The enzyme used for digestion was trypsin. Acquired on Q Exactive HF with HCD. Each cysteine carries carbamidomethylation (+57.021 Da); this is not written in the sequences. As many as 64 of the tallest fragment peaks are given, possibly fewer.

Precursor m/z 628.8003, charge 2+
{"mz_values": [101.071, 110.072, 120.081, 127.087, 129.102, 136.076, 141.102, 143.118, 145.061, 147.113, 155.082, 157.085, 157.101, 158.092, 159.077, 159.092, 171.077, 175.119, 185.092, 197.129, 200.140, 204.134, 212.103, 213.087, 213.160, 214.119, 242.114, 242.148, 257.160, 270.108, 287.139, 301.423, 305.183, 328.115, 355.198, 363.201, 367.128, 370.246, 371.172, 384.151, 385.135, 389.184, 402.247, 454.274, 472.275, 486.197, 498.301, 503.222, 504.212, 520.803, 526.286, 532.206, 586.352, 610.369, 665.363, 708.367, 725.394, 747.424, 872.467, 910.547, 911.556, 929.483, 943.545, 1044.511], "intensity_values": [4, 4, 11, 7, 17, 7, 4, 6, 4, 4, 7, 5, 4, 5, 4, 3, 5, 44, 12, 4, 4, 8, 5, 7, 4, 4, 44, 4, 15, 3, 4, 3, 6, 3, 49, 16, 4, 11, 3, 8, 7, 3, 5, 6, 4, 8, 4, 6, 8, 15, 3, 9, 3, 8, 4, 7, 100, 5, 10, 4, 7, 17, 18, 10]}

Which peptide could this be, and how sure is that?
DPN[Deamidated]GFPPEVQR
ID confidence: almost certain, 99%

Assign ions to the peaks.
immonium Q 101.071 | immonium F 120.081 | y1-NH3 158.092 | y1 175.119 | a2 185.092 | b2 213.087 | internal PN[Deamidated]G 270.108 | b3 328.115 | y6++ 363.201 | b4-H2O 367.128 | b4 385.135 | y3 402.247 | a5 504.212 | b5 532.206 | y6-NH3 708.367 | y6 725.394 | y7 872.467 | y8 929.483 | y9 1044.511

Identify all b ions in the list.
b2, b3, b4 and b5.

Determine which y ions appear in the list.
y1, y3, y6, y7, y8 and y9.

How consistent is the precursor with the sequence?
The error is +2.2 ppm, given a calculated m/z of 628.7989.